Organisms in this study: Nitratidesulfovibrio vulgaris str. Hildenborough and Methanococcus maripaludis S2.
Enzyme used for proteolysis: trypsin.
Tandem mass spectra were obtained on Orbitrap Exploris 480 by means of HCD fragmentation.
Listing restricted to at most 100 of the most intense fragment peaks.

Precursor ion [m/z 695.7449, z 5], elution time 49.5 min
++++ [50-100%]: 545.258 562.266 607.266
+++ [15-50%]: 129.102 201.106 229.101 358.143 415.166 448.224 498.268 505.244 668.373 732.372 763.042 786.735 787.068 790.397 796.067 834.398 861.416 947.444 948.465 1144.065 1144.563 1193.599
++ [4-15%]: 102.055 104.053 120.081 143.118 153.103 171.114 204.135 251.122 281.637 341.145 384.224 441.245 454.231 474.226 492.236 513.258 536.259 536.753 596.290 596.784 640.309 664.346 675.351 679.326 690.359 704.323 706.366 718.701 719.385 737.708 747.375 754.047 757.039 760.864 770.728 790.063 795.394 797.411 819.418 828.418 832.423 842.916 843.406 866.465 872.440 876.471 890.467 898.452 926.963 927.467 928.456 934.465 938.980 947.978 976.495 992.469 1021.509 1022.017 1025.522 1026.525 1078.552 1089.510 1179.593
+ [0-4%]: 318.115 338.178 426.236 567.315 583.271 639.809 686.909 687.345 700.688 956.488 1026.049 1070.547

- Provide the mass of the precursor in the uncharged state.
  Take the m/z, subtract 1.00728, multiply what remains by 5, and you get 3473.688 Da.

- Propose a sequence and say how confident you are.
  MFGRDPKDPFSEIFKVFGMGVPMEGLGGPM[Oxidation]GK [very high, 99%]

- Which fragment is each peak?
  102.055 [imm E]; 104.053 [imm M]; 120.081 [imm F]; 129.102 [y1-H2O]; 143.118 [GL-CO internal]; 171.114 [GL internal]; 201.106 [PM-CO internal]; 204.135 [y2]; 229.101 [PM internal]; 251.122 [a2]; 281.637 [y6(2+)]; 318.115 [MEG internal]; 338.178 [y7(2+)]; 358.143 [PME internal]; 384.224 [y4-CH4SO]; 415.166 [PMEG internal]; 441.245 [y5-CH4SO]; 448.224 [y4]; 474.226 [b8(2+)]; 492.236 [b4]; 498.268 [y6-CH4SO]; 505.244 [y5]; 513.258 [y11-CH4SO(2+)]; 536.259 [y11-H2O(2+)]; 536.753 [y11-NH3(2+)]; 545.258 [y11(2+)]; 562.266 [y6]; 596.290 [b10(2+)]; 607.266 [b5]; 639.809 [b11(2+)]; 640.309 [b11(2+) iso1]; 668.373 [y8-CH4SO]; 675.351 [y7]; 704.323 [b6]; 732.372 [y8]; 760.864 [b13(2+)]; 763.042 [b20(3+)]; 796.067 [b21(3+)]; 828.418 [b22(3+)]; 832.423 [b7]; 834.398 [b14(2+)]; 843.406 [y24(3+)]; 861.416 [y9]; 898.452 [b15(2+)]; 928.456 [y10-CH4SO]; 938.980 [b16-H2O(2+)]; 947.444 [b8]; 947.978 [b16(2+)]; 992.469 [y10]; 1021.509 [b17(2+)]; 1022.017 [b17(2+) iso1]; 1025.522 [y20-H2O(2+)]; 1089.510 [y11]; 1144.065 [b20(2+)]; 1144.563 [b20(2+) iso1]; 1193.599 [b21(2+)]

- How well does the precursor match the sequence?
  The theoretical value, m/z 695.7402, yields a relative error of +6.8 ppm.

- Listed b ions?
  b4, b5, b6, b7, b8, b10, b11, b13, b14, b15, b16, b17, b20, b21 and b22.